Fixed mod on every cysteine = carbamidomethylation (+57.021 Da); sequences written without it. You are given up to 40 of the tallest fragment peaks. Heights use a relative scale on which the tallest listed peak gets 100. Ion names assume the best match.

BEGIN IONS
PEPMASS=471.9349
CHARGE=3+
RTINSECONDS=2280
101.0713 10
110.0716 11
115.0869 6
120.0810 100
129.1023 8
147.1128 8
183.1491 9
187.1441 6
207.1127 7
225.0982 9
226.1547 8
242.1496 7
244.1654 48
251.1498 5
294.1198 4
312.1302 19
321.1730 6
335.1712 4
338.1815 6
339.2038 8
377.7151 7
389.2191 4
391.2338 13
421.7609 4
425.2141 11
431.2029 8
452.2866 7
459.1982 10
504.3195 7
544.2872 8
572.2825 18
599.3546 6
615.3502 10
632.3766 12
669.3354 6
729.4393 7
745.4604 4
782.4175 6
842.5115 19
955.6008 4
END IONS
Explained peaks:
101.07	Q immonium
110.07	H immonium
120.08	F immonium
129.10	y1-H2O
147.11	y1
207.11	a2
225.10	int(SH)
226.15	y2-H2O
242.15	int(IQ)
244.17	y2
251.15	int(HL)
294.12	int(SSH-H2O)
312.13	int(SSH)
335.17	b6^2
338.18	int(SHL)
339.20	int(PIQ)
389.22	int(QLF)
391.23	y3
421.76	y7^2
425.21	int(SSHL)
431.20	a4
452.29	int(LPIQ)
459.20	b4
504.32	y4
544.29	a5
572.28	b5
599.35	int(PIQLF)
615.35	y5-NH3
632.38	y5
669.34	b6
745.46	y6
782.42	b7
842.51	y7
955.60	y8
Sequences that fit:
1. FSSHLPIQLFPK: confident
Modifications: none
Formula: C69H104N16O16
Monoisotopic mass: 1412.7816 Da
Mass error: +0.9 ppm
Backbone bonds with an ion: 8 of 11
Measured neutral mass: 1412.783 Da

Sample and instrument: The specimen is from Homo sapiens. The sample: run type: fraction series; strain: Hep3B; material: cells; health: hepatocellular carcinoma; method: Q Exactive, data-dependent LC-MS/MS; fraction: fraction 20. Precursors were fragmented using HCD.